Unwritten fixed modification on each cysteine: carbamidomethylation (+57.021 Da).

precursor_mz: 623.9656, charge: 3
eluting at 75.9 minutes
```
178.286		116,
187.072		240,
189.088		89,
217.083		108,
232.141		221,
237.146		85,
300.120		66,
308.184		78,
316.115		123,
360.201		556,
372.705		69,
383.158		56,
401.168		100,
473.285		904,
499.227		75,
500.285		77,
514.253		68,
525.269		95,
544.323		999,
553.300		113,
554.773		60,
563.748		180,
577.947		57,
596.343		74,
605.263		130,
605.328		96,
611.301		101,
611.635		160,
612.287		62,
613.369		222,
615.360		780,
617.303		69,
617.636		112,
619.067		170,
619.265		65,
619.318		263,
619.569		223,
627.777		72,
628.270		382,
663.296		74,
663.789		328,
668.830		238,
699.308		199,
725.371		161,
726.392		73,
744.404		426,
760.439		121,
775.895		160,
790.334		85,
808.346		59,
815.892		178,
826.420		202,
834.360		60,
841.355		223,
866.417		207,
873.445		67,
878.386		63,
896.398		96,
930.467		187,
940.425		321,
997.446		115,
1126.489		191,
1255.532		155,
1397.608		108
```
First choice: DTTTIIDGVGEEAAIQGR + an aluminium ion in place of three protons (+23.958 Da) (site open)
Confidence: 90%
From protein: Chaperonin GroEL (groEL, P0A6F7) | Organism: Escherichia coli | Observed mass: 1868.875 Da
Fragment annotation: 187.072 [internal GE], 189.088 [a2], 217.083 [b2], 232.141 [y2], 237.146 [y4^2], 300.120 [b3-H2O], 308.184 [y6^2], 316.115 [internal GEE], 360.201 [y3], 372.705 [y7^2], 401.168 [b4-H2O], 473.285 [y4], 514.253 [b5-H2O], 544.323 [y5], 615.360 [y6], 726.392 [y7-H2O], 744.404 [y7], 841.355 [b8], 873.445 [y8], 930.467 [y9], 940.425 [b9], 997.446 [b10], 1126.489 [b11], 1255.532 [b12], 1397.608 [b14]

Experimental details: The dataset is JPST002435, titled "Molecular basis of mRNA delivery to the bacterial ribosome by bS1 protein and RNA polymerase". The sample was obtained from Escherichia coli. The sample: fraction: peptide SEC fraction 10. For digestion, trypsin was used. MS instrument: Orbitrap Fusion Lumos | fragmentation: HCD.